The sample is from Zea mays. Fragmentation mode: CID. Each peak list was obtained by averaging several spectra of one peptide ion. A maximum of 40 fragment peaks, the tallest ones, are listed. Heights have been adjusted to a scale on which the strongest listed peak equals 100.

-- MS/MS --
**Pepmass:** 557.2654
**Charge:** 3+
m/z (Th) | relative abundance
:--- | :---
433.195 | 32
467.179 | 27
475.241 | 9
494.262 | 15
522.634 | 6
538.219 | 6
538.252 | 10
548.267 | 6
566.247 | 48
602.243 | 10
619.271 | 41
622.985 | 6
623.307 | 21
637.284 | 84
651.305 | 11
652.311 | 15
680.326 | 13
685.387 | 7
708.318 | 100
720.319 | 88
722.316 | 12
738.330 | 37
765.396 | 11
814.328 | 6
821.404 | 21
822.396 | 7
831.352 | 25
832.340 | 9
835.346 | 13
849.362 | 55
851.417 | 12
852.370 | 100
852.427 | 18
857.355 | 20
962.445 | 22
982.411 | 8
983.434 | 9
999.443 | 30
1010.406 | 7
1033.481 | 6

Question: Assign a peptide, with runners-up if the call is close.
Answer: HAEEVAALETWDNGK (prob. 99%)

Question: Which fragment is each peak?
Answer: y4 = 433.195, y5 = 619.271, y6 = 720.319, y7 = 849.362, y8 = 962.445, y9 = 1033.481, b4 = 467.179, b5 = 566.247, b6 = 637.284, b7 = 708.318, b8 = 821.404, y5-NH3 = 602.243, y7-H2O = 831.352, y7-NH3 = 832.340, a5 = 538.252, a7 = 680.326, b8 M+1 = 822.396

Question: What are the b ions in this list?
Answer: b4, b5, b6, b7 and b8.

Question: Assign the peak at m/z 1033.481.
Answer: That peak, m/z 1033.481, is y9: the last 9 residues (ALETWDNGK), charge 1+.

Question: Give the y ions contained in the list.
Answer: y4, y5, y6, y7, y8 and y9.